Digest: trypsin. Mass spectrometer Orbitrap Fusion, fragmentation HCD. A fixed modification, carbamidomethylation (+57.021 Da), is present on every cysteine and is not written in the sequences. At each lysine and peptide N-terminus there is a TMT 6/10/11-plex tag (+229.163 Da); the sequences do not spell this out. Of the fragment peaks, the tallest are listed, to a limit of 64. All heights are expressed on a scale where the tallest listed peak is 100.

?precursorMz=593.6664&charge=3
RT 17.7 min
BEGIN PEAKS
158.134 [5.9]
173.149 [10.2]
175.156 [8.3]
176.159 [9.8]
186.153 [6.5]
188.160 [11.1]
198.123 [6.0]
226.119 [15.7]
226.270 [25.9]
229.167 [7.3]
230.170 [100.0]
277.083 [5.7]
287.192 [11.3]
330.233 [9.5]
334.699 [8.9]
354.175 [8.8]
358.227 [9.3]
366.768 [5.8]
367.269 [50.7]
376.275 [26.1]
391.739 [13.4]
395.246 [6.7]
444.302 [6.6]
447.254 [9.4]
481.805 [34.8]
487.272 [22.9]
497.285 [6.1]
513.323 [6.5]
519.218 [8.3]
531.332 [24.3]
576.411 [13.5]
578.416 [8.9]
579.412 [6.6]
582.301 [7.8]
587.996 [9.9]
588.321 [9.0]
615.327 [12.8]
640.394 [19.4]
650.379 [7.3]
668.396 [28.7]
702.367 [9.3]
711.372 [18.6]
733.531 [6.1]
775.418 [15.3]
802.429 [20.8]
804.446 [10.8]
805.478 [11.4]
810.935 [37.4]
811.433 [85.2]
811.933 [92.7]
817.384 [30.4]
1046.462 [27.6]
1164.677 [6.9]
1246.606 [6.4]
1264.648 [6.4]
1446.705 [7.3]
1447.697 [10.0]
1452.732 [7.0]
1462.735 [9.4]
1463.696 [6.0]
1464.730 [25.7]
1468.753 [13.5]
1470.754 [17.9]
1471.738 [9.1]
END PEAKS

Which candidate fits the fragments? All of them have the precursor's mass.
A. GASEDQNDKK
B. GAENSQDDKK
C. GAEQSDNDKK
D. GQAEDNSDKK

C

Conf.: 99%
Ions assigned: 230.17 [tag ion]; 287.19 [b1]; 330.23 [a2]; 358.23 [b2]; 367.27 [y2^2+]; 376.28 [y1]; 481.81 [y4^2+]; 487.27 [b3]; 588.00 [prec-NH3^3+]; 615.33 [b4]; 702.37 [b5]; 711.37 [y8^2+]; 733.53 [y2]; 817.38 [b6]; 1046.46 [b8]; 1164.68 [y6]